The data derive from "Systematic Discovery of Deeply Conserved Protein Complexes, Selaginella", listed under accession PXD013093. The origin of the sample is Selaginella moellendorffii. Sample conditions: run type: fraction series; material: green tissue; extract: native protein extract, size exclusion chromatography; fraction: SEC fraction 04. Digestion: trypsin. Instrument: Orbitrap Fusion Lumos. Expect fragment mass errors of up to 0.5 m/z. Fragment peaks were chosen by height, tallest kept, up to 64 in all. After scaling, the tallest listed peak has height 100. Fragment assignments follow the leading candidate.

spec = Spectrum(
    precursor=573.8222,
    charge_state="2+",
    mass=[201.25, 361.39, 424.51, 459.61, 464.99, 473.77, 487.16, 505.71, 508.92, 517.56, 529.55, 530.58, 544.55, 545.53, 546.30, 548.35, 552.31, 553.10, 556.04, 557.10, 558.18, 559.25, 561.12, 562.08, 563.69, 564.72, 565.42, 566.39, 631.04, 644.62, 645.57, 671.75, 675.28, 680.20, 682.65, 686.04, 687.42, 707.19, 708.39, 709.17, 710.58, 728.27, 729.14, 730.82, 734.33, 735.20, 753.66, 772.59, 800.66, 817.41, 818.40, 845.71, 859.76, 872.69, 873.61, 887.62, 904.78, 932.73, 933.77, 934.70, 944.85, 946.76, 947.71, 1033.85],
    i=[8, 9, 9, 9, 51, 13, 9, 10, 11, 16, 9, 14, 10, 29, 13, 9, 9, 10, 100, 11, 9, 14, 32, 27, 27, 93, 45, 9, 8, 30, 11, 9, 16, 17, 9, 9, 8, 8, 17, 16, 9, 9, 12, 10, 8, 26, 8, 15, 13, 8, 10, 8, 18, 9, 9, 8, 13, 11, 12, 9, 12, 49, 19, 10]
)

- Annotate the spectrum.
  545.53 -> y5, 644.62 -> y6, 772.59 -> y7, 859.76 -> y8, 946.76 -> y9, 1033.85 -> y10, 517.56 -> y10^2, 201.25 -> b2, 887.62 -> b9, 464.99 -> y9-H2O^2, 564.72 -> parent-H2O^2, 645.57 -> y6 M+1, 947.71 -> y9 M+1

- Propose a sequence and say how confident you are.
  LSSSQVDGLLK (prob. 99%)